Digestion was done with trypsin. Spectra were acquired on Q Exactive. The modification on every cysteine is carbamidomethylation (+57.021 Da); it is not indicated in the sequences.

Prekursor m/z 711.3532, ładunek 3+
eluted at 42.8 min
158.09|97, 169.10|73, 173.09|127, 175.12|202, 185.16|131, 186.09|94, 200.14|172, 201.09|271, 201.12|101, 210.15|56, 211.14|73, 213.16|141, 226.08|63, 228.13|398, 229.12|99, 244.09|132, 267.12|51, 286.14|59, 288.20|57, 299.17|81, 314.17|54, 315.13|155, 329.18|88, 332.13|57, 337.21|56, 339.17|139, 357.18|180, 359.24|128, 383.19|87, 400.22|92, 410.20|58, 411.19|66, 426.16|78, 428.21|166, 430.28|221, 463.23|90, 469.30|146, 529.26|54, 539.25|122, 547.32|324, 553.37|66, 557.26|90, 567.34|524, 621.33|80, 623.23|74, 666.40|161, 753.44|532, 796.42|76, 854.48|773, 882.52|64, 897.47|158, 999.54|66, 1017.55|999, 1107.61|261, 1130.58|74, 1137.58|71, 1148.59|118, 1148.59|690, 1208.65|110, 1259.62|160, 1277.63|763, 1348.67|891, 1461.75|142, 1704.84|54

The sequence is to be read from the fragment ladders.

From precursor m/z 711.3532 and charge 3+, the neutral mass comes to 2131.038 Da.

y-ion series, C-terminus onward, starting at 19.018 (water plus a proton):
y1 175.12: +156.10 = R
y2 288.20: +113.08 = L/I
y3 359.24: +71.04 = A
y4 430.28: +71.04 = A
y5 567.34: +137.06 = H
y6 666.40: +99.06 = V
y7 753.44: +87.04 = S
y8 854.48: +101.04 = T
y9 1017.55: +163.07 = Y
y10 1148.59: +131.04 = M
y11 1277.63: +129.04 = E
y12 1348.67: +71.04 = A
y13 1461.75: +113.08 = L/I
y15 1704.84: +243.09 = a mass that would fit D + Q, or E + N, or G + W
From the final y ion to the full peptide (MH+): 427.21 = a gap, not read here

The b-ion series, read from the N-terminus, with a start of 1.007 (one proton):
b? 228.13: +227.12 = a mass that would fit A + R, or L/I + N, or Q + V
b? 357.18: +129.05 = E
b? 428.21: +71.03 = A
b? 557.26: +129.05 = E

The complement of y 1461.75 lies 114.04 from b 557.26: N

The steps fix <gap 227.12>EAENLAEMYTSVHAALR, where a mass stands for residues that they leave open. Any L could be I.

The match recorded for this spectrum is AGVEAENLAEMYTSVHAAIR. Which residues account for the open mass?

227.12 = AGV (calculated 227.127)
Its calculated mass is 2131.037 Da, and the precursor gives 2131.038.

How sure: 99%
Fragment annotation: y1 (175.12), y2 (288.20), y3 (359.24), y4 (430.28), y5 (567.34), y6 (666.40), y7 (753.44), y8 (854.48), y9 (1017.55), y10 (1148.59), y11 (1277.63), y12 (1348.67), y13 (1461.75), y15 (1704.84), b3 (228.13), b4 (357.18), b5 (428.21), b6 (557.26), y1-NH3 (158.09), y9-H2O (999.54), y10-H2O (1130.58), y11-H2O (1259.62), b4-H2O (339.17), b5-H2O (410.20), b6-H2O (539.25), a3 (200.14), a4 (329.18), a5 (400.22), a6 (529.26), internal-EA-CO (173.09), internal-EA (201.09), internal-VE-CO (201.12), internal-EN-H2O (226.08), internal-VE (229.12), internal-EN (244.09), internal-GVE (286.14), internal-NLA (299.17), internal-LAE (314.17), internal-AEN (315.13), internal-AEM (332.13)